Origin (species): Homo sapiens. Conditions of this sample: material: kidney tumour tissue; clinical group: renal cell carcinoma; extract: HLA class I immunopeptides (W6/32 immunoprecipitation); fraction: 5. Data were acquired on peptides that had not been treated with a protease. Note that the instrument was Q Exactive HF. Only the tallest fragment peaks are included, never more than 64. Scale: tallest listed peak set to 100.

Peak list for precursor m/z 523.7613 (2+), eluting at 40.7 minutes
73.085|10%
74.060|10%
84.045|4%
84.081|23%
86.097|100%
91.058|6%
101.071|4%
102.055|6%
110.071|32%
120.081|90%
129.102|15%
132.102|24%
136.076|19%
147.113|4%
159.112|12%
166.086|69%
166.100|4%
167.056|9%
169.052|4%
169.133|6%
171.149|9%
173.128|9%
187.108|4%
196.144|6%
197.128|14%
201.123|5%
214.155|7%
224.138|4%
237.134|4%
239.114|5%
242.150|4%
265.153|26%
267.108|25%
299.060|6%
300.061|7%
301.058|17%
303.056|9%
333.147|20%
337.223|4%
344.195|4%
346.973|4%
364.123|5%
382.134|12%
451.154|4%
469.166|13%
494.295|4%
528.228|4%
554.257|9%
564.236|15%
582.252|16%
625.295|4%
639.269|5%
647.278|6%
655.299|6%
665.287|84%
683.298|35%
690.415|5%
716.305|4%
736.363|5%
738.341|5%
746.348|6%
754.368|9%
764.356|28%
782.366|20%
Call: HEDSLTVVF 99%
Modifications: none
Share of listed intensity explained: 69%
Cleavages seen: 7 of 8
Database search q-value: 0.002
Source protein: RNA-binding protein FXR1 (FXR1, P51114)
Position in protein: 24-32
Organism: Homo sapiens
Observed mass: 1045.508 Da
Peak labels: 74.060 -> imm(T); 84.045 -> imm(E-H2O); 86.097 -> imm(L/I); 102.055 -> imm(E); 110.071 -> imm(H); 120.081 -> imm(F); 166.086 -> y1+; 173.128 -> int. SL-CO; 201.123 -> int. SL; 239.114 -> a2+; 265.153 -> y2+; 267.108 -> b2+; 333.147 -> b6-H2O++; 364.123 -> b3-H2O+; 382.134 -> b3+; 451.154 -> b4-H2O+; 469.166 -> b4+; 554.257 -> a5+; 564.236 -> b5-H2O+; 582.252 -> b5+; 655.299 -> a6+; 665.287 -> b6-H2O+; 683.298 -> b6+; 754.368 -> a7+; 764.356 -> b7-H2O+; 782.366 -> b7+